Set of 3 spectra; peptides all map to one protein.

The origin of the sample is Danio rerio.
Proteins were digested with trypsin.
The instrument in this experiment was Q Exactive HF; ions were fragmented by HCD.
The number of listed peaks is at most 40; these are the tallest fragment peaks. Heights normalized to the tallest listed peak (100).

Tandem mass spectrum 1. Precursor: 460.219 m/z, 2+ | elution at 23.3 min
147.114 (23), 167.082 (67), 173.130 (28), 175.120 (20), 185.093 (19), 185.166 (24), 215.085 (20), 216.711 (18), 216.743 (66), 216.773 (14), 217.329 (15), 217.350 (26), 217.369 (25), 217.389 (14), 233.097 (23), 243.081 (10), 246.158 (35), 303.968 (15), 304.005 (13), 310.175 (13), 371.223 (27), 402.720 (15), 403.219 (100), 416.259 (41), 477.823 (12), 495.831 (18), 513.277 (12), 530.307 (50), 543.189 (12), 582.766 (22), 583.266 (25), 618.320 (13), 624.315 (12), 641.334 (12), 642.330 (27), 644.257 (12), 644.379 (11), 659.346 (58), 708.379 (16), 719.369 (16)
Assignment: EMENGLAR
Probability correct: 99%
Assigned peaks: {"175.120": "y1", "233.097": "a2", "243.081": "b2-H2O", "246.158": "y2", "416.259": "y4", "513.277": "y5-NH3", "530.307": "y5", "543.189": "b5-H2O", "641.334": "y6-H2O", "642.330": "y6-NH3", "659.346": "y6"}

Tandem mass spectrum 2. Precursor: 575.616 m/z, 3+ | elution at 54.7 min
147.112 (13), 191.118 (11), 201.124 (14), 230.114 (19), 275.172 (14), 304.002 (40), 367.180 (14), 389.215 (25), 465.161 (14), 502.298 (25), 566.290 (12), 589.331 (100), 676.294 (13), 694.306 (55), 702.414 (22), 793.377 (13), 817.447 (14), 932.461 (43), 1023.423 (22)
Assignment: TKYDDAVDDLSLNAGK
Probability correct: 99%
Assigned peaks: {"147.112": "y1", "201.124": "internal LS", "275.172": "y3", "389.215": "y4", "465.161": "internal YDDA", "502.298": "y5", "589.331": "y6", "676.294": "b6-H2O", "694.306": "b6", "702.414": "y7", "793.377": "b7", "817.447": "y8", "932.461": "y9", "1023.423": "b9"}

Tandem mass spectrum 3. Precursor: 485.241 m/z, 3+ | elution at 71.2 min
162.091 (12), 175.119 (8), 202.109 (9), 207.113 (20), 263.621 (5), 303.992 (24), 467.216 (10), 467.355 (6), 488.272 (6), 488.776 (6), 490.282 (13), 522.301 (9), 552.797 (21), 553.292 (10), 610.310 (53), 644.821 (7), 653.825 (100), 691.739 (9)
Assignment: FSDETLRDIMAR
Probability correct: 99%
Assigned peaks: {"175.119": "y1", "207.113": "a2", "488.272": "y8++", "488.776": "y8++ M+1", "490.282": "y4", "552.797": "y9++", "610.310": "y10++", "644.821": "y11-H2O++", "653.825": "y11++"}

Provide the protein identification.
hexokinase (hk1, Q7ZUM3).

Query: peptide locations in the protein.
FSDETLRDIMAR (31-42), EMENGLAR (46-53), TKYDDAVDDLSLNAGK (723-738).

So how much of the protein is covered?
36 of the 918 residues, or 4%.